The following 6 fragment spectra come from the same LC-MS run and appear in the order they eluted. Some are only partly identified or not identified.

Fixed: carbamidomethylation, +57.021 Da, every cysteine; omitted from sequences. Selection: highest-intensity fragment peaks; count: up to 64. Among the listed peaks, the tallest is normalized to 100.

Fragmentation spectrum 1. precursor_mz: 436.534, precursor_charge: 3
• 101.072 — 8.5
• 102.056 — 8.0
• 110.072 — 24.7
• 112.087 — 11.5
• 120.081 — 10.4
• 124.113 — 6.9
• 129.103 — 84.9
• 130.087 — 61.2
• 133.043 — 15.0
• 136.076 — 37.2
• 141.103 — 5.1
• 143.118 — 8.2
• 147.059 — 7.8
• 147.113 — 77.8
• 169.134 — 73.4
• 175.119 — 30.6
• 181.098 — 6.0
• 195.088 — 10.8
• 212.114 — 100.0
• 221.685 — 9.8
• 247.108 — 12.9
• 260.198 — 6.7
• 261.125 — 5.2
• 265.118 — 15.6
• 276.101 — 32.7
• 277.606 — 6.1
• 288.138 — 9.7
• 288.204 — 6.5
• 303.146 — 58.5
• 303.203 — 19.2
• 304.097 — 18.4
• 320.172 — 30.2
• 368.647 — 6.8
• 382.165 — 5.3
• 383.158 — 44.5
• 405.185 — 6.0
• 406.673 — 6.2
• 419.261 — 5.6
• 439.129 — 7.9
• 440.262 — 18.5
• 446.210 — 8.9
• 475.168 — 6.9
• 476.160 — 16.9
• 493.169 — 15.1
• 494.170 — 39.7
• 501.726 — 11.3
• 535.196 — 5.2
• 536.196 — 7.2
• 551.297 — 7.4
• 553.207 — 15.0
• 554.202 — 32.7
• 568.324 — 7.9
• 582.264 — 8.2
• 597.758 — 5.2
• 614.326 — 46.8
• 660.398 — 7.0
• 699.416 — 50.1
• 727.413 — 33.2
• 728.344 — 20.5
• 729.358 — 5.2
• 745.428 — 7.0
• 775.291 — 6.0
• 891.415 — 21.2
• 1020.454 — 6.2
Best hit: [+43.0058]-LMEYCQHGVK 99%
Modified residues: carbamylation on the N-terminus
Calculated mass: 1306.5798 Da
Protein match: Cytosolic 10-formyltetrahydrofolate dehydrogenase (ALDH1L1, O75891)
Precursor neutral mass: 1306.580 Da
Peak identities: 129.103 [a1] | 147.113 [y1] | 130.087 [y1-NH3] | 136.076 [Y immonium] | 110.072 [H immonium] | 891.415 [y7] | 303.203 [y3] | 440.262 [y4] | 133.043 [C(cam) immonium] | 501.726 [y8-H2O^2+] | 288.138 [b2] | 446.210 [y7^2+] | 101.072 [Q immonium] | 102.056 [E immonium] | 568.324 [y5] | 551.297 [y5-NH3] | 1020.454 [y8]

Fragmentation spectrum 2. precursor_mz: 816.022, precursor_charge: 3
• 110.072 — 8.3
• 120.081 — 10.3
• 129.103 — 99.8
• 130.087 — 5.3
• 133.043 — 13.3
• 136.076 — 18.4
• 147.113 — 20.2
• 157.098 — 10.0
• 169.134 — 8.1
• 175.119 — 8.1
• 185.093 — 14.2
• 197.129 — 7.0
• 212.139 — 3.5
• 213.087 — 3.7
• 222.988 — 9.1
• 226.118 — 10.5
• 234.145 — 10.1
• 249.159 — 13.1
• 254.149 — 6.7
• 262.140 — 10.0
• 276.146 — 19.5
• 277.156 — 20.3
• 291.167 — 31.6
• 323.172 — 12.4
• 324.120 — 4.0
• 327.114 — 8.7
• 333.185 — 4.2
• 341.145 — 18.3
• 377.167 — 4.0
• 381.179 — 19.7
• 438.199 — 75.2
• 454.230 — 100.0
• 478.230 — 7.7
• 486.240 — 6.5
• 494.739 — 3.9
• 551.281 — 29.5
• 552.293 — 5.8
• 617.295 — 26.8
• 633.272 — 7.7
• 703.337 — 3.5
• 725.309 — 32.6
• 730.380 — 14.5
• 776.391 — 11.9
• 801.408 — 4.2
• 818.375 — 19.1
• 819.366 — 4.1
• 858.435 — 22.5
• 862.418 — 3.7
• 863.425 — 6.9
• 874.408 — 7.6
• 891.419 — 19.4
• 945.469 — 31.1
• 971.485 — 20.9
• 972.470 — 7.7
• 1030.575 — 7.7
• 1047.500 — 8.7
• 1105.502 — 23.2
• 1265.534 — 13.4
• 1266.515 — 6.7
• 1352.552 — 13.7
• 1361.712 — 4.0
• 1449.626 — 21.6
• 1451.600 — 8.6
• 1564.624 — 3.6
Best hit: [+42.0106]-M[+15.9949]LADAPPQDPSCCSGALYYGSK 90%
Modified residues: acetylation on the N-terminus and oxidation on M1
Calculated mass: 2445.0287 Da
Protein match: Inter-alpha-trypsin inhibitor heavy chain H2 (ITIH2, P19823)
Precursor neutral mass: 2445.044 Da
Peak identities: 454.230 [y4] | 129.103 [y1-H2O] | 438.199 [PPQD internal] | 725.309 [y13^2+] | 291.167 [y3] | 945.469 [y9] | 617.295 [y5] | 1105.502 [y10] | 858.435 [y8] | 1449.626 [y13] | 147.113 [y1] | 381.179 [DAPP internal] | 136.076 [Y immonium] | 341.145 [PQD internal] | 730.380 [y6] | 1352.552 [y12] | 1265.534 [y11] | 133.043 [C(cam) immonium] | 323.172 [PPQ internal] | 234.145 [y2] | 633.272 [y11^2+] | 130.087 [y1-NH3] | 801.408 [y7] | 1564.624 [y14]

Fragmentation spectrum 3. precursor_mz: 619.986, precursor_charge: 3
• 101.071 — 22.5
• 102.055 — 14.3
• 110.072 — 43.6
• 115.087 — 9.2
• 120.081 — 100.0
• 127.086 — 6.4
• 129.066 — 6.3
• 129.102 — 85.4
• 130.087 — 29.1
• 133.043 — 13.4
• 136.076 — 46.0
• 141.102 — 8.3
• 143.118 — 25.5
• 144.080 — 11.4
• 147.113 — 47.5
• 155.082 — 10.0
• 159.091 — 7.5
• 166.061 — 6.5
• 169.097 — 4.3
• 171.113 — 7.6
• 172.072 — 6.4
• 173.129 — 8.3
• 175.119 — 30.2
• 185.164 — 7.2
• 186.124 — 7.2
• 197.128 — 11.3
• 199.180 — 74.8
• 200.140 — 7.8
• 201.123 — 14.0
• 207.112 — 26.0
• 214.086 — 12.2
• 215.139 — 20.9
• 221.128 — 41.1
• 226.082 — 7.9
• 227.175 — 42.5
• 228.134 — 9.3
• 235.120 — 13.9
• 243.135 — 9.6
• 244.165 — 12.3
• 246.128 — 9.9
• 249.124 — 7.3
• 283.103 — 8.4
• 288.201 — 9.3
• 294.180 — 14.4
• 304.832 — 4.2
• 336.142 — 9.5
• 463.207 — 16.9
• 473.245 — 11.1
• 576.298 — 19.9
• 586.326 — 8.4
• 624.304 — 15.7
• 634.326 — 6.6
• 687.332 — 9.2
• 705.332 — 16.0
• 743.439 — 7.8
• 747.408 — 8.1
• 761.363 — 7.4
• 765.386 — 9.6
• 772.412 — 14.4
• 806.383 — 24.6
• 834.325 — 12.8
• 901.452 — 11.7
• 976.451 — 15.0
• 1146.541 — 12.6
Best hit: LLLEN[+0.9840]GAGINTHSNEFK 80%; or LLLENGAGINTHSNEFK at M+1 10%
A deamidated peptide is hard to tell from a heavier isotope of the unmodified one.
Protein match: Ankyrin repeat domain-containing protein 17 (ANKRD17, O75179)
Precursor neutral mass: 1856.936 Da
Peak identities (best match): 120.081 [F immonium] | 129.102 [y1-H2O] | 199.180 [a2] | 147.113 [y1] | 110.072 [H immonium] | 227.175 [b2] | 130.087 [y1-NH3] | 624.304 [y5] | 976.451 [y8] | 294.180 [y2] | 102.055 [E immonium] | 1146.541 [y10] | 761.363 [y6]

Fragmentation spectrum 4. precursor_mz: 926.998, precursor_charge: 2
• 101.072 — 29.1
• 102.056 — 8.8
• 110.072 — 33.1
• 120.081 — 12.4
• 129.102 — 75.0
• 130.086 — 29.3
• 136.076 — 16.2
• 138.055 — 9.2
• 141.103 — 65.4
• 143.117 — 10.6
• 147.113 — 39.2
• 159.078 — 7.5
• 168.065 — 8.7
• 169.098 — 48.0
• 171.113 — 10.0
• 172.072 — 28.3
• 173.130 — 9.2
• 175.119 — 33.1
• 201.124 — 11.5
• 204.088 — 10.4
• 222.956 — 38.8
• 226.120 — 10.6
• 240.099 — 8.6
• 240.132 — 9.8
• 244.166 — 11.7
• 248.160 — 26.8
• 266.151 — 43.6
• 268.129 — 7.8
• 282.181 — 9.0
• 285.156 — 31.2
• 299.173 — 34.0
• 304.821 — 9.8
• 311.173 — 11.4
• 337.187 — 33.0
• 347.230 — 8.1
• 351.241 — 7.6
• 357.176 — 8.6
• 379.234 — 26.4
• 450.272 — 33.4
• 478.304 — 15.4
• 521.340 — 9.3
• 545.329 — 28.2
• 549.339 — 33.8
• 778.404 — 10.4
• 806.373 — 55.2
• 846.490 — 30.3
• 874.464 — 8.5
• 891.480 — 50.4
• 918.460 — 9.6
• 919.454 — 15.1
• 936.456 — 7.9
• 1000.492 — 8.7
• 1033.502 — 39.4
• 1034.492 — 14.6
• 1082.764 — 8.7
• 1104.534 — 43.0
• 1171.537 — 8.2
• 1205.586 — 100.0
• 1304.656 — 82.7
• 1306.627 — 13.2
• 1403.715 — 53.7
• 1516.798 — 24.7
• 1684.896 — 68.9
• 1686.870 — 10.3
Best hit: APPALVVTANIGQAGGSSSR 99%
Modified residues: none
Calculated mass: 1851.9803 Da
Protein match: Insulin, isoform 2 (INS-IGF2, F8WCM5)
Precursor neutral mass: 1851.981 Da
Peak identities: 1205.586 [y13] | 1304.656 [y14] | 1684.896 [y18] | 141.103 [a2] | 806.373 [y9] | 1403.715 [y15] | 891.480 [y19^2+] | 169.098 [b2] | 266.151 [b3] | 1104.534 [y12] | 1033.502 [y11] | 299.173 [ANI internal] | 549.339 [b6] | 450.272 [b5] | 175.119 [y1] | 337.187 [b4] | 285.156 [NIG internal] | 101.072 [Q immonium] | 379.234 [PPAL internal] | 1516.798 [y16] | 478.304 [PPALV internal] | 919.454 [y10] | 201.124 [VT internal] | 143.117 [IG-CO internal] | 171.113 [IG internal] | 173.130 [VT-CO internal] | 282.181 [PAL internal]

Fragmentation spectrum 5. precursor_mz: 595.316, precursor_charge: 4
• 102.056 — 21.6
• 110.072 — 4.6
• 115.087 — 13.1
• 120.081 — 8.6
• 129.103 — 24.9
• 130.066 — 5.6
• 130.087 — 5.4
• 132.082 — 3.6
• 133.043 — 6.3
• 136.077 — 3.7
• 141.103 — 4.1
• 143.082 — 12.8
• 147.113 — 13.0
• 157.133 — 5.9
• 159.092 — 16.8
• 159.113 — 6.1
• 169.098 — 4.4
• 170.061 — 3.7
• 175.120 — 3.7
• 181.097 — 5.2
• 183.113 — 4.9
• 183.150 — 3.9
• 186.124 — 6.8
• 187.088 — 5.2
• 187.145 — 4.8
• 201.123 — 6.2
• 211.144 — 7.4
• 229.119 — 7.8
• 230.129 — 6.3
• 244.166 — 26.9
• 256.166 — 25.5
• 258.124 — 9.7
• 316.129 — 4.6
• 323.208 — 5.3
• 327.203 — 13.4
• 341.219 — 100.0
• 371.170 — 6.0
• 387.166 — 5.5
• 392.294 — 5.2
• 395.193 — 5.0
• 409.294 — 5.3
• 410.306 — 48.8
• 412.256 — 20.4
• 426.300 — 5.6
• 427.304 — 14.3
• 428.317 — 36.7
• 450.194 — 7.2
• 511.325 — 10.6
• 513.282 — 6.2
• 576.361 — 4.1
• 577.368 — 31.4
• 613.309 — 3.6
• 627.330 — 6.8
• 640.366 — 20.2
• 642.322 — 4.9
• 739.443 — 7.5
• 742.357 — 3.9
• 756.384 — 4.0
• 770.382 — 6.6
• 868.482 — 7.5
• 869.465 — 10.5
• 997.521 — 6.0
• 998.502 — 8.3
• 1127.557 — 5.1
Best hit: AAIAWEAGKPLCIEEVEVAPPK 99%
Modified residues: only the fixed ones
Calculated mass: 2377.2352 Da
Protein match: All-trans-retinol dehydrogenase [NAD(+)] ADH4 (ADH4, P08319)
Precursor neutral mass: 2377.235 Da
Peak identities: 341.219 [y3] | 244.166 [y2] | 256.166 [b3] | 129.103 [y1-H2O] | 102.056 [E immonium] | 412.256 [y4] | 640.366 [y6] | 159.092 [W immonium] | 327.203 [b4] | 115.087 [a2] | 147.113 [y1] | 143.082 [b2] | 511.325 [y5] | 258.124 [AW internal] | 229.119 [EV internal] | 868.482 [y8] | 211.144 [PL internal] | 186.124 [GK internal] | 770.382 [b8] | 133.043 [C(cam) immonium] | 230.129 [AW-CO internal] | 513.282 [b5] | 201.123 [EV-CO internal] | 997.521 [y9] | 387.166 [AWE internal] | 130.087 [y1-NH3] | 323.208 [y3-H2O] | 642.322 [b6] | 316.129 [WE internal] | 169.098 [AP internal] | 141.103 [AP-CO internal] | 183.150 [PL-CO internal]

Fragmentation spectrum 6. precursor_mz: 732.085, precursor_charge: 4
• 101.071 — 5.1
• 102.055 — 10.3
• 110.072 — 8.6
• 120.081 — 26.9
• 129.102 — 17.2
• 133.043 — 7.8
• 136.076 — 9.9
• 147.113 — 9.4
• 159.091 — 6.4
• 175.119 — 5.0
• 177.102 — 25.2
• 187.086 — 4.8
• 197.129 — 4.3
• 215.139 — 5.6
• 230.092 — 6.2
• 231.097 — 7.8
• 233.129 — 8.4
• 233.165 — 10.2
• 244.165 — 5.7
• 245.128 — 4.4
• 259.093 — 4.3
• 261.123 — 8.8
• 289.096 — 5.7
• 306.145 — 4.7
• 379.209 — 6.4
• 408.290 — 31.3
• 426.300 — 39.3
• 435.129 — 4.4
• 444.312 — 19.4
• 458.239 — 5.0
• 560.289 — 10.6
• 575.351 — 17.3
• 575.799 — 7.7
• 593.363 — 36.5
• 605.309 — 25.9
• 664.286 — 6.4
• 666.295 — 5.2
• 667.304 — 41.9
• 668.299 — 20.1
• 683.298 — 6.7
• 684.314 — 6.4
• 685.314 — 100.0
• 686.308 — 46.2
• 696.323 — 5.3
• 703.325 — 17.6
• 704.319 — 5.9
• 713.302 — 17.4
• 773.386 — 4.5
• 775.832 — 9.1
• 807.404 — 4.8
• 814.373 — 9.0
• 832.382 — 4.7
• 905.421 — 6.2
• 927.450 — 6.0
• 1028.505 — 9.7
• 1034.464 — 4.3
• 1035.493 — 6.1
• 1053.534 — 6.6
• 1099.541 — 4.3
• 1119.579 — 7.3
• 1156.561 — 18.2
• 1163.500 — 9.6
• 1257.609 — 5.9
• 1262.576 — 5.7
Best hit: FPVFNPATEEELCQVEEGDKEDVDK at M+1 90%
Modified residues: only the fixed ones
Calculated mass: 2923.3069 Da
Protein match: Aldehyde dehydrogenase 1A1 (ALDH1A1, P00352)
Precursor neutral mass: 2924.311 Da (M+1 peak)
Peak identities: 120.081 [F immonium] | 605.309 [b5] | 129.102 [y1-H2O] | 102.055 [E immonium] | 1163.500 [y10] | 147.113 [y1] | 775.832 [y13^2+] | 133.043 [C(cam) immonium] | 905.421 [y8] | 1262.576 [y11] | 101.071 [Q immonium] | 832.382 [y14^2+] | 245.128 [b2] | 1034.464 [y9]

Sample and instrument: The sample is from Homo sapiens. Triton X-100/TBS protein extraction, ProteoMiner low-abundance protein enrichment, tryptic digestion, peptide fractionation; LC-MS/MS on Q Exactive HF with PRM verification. Digestion of the proteins employed trypsin. Tandem mass spectra were obtained by HCD.